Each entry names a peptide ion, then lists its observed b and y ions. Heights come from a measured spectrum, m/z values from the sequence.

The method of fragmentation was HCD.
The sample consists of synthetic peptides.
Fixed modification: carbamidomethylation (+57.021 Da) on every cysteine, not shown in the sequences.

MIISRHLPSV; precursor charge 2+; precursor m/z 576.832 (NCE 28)
118.0863 1 y1
205.1183 7 y2
245.1318 22 b2
302.1711 97 y3
358.2159 1 b3
369.7076 5 b6^2+
398.2272 2 y7^2+
415.2551 7 y4
426.2496 16 b7^2+
454.7693 21 y8^2+
474.7760 9 b8^2+
511.3113 9 y9^2+
518.2921 15 b9^2+
552.3140 2 y5
601.3490 7 b5
708.4152 3 y6
738.4080 22 b6
795.4471 21 y7
851.4920 100 b7
908.5312 40 y8
1021.6153 5 y9

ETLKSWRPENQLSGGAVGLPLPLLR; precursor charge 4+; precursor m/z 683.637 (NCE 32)
175.1190 5 y1
231.0975 2 b2
249.6736 5 y4^2+
288.2030 1 y2
306.2156 1 y5^2+
344.1816 1 b3
354.7420 16 y6^2+
401.2871 1 y3
411.2840 2 y7^2+
457.2335 1 b11^3+
472.2766 1 b4
494.9282 1 b12^3+
498.3398 37 y4
523.9388 1 b13^3+
559.3086 1 b5
561.9531 3 b15^3+
585.6322 1 b16^3+
611.4239 4 y5
621.3173 1 b10^2+
675.3568 1 b19^3+
685.3466 4 b11^2+
708.4767 100 y6
741.8886 5 b12^2+
745.3879 1 b6
785.4046 3 b13^2+
813.9153 2 b14^2+
821.5607 2 y7
842.4261 15 b15^2+
877.9446 27 b16^2+
878.5822 9 y8
901.4890 2 b7
927.4789 4 b17^2+
955.9896 15 b18^2+
977.6506 1 y9
998.5418 2 b8
1012.5316 3 b19^2+
1127.5844 1 b9

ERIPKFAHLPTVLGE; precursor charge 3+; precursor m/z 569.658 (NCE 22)
148.0604 30 y1
205.0819 75 y2
286.1510 1 b2
312.6950 1 b5^2+
318.1660 21 y3
386.2292 1 b6^2+
399.2350 1 b3
417.2344 1 y4
421.7478 1 b7^2+
490.2773 2 b8^2+
496.2878 1 b4
518.2820 1 y5
542.2953 1 y10^2+
546.8193 10 b9^2+
595.3456 1 b10^2+
615.3348 3 y6
624.3828 1 b5
645.8695 7 b11^2+
695.4037 79 b12^2+
728.4189 1 y7
751.9457 100 b13^2+
771.4512 2 b6
780.4565 33 b14^2+
789.4617 1 y14^2+
979.5472 1 b8
1092.6312 1 b9

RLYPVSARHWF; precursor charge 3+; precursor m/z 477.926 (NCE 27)
166.0863 47 y1
265.6579 6 b4^2+
270.1924 4 b2
352.1656 8 y2
402.2010 3 y6^2+
433.2558 58 b3
472.2773 27 b8^2+
540.8067 100 b9^2+
629.3770 5 b5
633.8464 15 b10^2+
645.3256 4 y4
803.3947 43 y6
902.4631 3 y7
943.5472 4 b8

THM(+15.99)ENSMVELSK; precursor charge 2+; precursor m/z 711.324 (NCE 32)
147.1128 17 y1
234.1448 40 y2
239.1139 100 b2
347.2289 19 y3
358.6371 1 b6^2+
386.1493 12 b3
424.1573 2 b7^2+
473.6915 3 b8^2+
476.2715 19 y4
515.1918 5 b4
538.2128 3 b9^2+
575.3399 9 y5
592.2703 1 y10^2+
660.7997 23 y11^2+
706.3804 4 y6
716.2668 6 b6
793.4124 6 y7
847.3073 10 b7
907.4553 9 y8
946.3757 8 b8
1036.4979 15 y9
1075.4183 12 b9
1183.5333 25 y10
1188.5023 3 b10
1275.5344 1 b11

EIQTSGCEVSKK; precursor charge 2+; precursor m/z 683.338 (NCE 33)
147.1128 9 y1
243.1339 15 b2
275.2078 8 y2
362.2398 27 y3
371.1925 18 b3
447.7211 7 y8^2+
461.3082 10 y4
472.2402 5 b4
498.2449 4 y9^2+
562.2742 28 y10^2+
590.3508 6 y5
618.8163 8 y11^2+
750.3815 9 y6
807.4029 45 y7
894.4349 65 y8
995.4826 100 y9
1123.5413 35 y10

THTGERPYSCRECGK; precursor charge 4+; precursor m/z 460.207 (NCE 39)
147.1128 23 y1
204.1343 17 y2
239.1139 100 b2
340.1616 6 b3
364.1649 16 y3
386.1673 3 y9^3+
405.1733 3 y6^2+
438.2010 4 y10^3+
448.6893 10 y7^2+
481.2152 4 y11^3+
493.2075 8 y4
500.2224 21 y12^3+
530.2209 10 y8^2+
533.9049 38 y13^3+
578.7473 25 y9^2+
656.7979 8 y10^2+
721.3192 6 y11^2+
749.8299 36 y12^2+
800.3538 9 y13^2+
809.3393 5 y6
896.3713 14 y7
1059.4346 8 y8
1156.4874 10 y9

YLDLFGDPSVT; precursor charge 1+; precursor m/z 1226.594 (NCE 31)
120.0655 1 y1
219.1339 5 y2
277.1547 16 b2
306.1660 2 y3
392.1816 100 b3
403.2187 45 y4
505.2657 16 b4
518.2457 3 y5
575.2672 2 y6
652.3341 8 b5
709.3555 4 b6
722.3356 3 y7
824.3825 10 b7
835.4196 1 y8
921.4352 1 b8
1008.4673 2 b9
1107.5356 1 b10

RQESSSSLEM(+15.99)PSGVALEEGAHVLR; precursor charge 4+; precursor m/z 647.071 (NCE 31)
175.1190 7 y1
262.6688 1 y4^2+
285.1670 1 b2
288.2030 7 y2
326.6981 5 y6^2+
387.2714 6 y3
391.2194 3 y7^2+
414.2096 3 b3
438.2145 5 b8^2+
455.7407 3 y8^2+
478.9282 34 y14^3+
501.2416 3 b4
502.7358 10 b9^2+
512.2827 7 y9^2+
524.3303 9 y4
527.9399 9 y15^3+
547.8013 13 y10^2+
576.2535 3 b10^2+
588.2736 6 b5
595.3674 3 y5
625.8462 12 y12^2+
652.3889 15 y6
669.3622 14 y13^2+
675.3057 9 b6
717.8886 100 y14^2+
762.3376 37 b7
781.4315 15 y7
791.4063 11 y15^2+
810.3920 8 y23^3+
855.9276 4 y16^2+
875.4218 33 b8
910.4741 20 y8
912.4697 2 y17^2+
1004.4644 28 b9
1023.5582 15 y9
1094.5953 22 y10
1151.4998 11 b10
1193.6637 3 y11
1250.6852 4 y12
1337.7172 4 y13
1434.7699 2 y14

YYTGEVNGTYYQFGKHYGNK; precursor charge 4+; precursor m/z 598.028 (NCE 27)
131.0815 11 y2^2+
147.1128 9 y1
327.1339 46 b2
428.1816 11 b3
468.8947 14 y11^3+
614.2457 26 b5
618.2994 20 y5
621.3067 47 y10^2+
688.3254 20 y18^3+
702.8384 98 y11^2+
713.3141 12 b6
753.3622 35 y12^2+
781.8730 94 y13^2+
838.8944 100 y14^2+
888.4286 30 y15^2+
981.4607 16 y17^2+